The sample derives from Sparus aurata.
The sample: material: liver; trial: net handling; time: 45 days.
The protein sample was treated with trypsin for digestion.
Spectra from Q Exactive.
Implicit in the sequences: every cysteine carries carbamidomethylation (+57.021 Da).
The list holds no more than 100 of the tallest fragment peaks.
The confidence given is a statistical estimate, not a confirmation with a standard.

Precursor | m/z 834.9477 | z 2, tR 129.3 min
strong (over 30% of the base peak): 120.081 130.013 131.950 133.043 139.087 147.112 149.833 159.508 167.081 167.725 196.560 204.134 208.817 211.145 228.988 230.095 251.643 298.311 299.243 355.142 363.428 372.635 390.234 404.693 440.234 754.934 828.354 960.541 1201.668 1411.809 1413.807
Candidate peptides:
1) CPPLLEDELLVSVGK | secure, 99%
Modifications: only the fixed ones | Calculated mass: 1667.8804 Da | Bonds covered: 7 of 14 | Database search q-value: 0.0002 | Protein match: NADP-dependent oxidoreductase domain-containing protein (LOC115595426, A0A671V8K8) | Residues: 235-249 | Species: Sparus aurata | Precursor neutral mass: 1667.881 Da
Interpreted peaks:
a1	133.043
y1	147.112
y2	204.134
a2	230.095
b3	355.142
y4	390.234
y14 2+	754.934
y11	1201.668
y13	1411.809